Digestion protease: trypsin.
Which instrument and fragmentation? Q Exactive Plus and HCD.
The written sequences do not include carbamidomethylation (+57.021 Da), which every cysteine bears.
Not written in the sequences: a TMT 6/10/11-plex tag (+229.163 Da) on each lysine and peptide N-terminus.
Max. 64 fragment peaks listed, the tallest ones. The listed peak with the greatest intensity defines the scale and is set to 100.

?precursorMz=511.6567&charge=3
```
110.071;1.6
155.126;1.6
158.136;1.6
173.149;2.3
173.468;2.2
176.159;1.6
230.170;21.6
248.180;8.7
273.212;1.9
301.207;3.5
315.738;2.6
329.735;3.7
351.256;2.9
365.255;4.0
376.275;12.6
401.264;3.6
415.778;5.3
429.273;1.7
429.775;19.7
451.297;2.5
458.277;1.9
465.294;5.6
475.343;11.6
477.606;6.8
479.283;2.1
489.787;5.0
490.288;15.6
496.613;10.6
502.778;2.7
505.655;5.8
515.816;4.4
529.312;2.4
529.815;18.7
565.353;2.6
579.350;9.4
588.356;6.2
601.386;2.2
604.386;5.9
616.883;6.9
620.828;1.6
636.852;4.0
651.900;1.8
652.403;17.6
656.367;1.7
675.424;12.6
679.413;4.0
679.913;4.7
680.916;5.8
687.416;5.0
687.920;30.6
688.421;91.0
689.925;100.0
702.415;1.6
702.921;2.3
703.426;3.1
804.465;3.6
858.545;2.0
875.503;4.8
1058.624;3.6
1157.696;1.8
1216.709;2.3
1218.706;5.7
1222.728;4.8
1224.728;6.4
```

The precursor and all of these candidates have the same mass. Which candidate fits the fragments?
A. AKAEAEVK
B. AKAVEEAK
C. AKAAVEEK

Option: A; peptide: AKAEAEVK.

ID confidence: 99%
Fragment ions: 230.170 -> tag ion, 429.775 -> b(4)++, 529.815 -> b(6)++, 376.275 -> y(1), 675.424 -> y(4), 475.343 -> y(2), 579.350 -> b(7)++, 616.883 -> y(7)++, 604.386 -> y(3), 505.655 -> parent-H2O+++, 465.294 -> b(5)++, 875.503 -> y(6), 365.255 -> b(3)++, 329.735 -> b(2)++, 804.465 -> y(5), 1058.624 -> b(6), 301.207 -> b(1), 858.545 -> b(4), 273.212 -> a(1), 1157.696 -> b(7)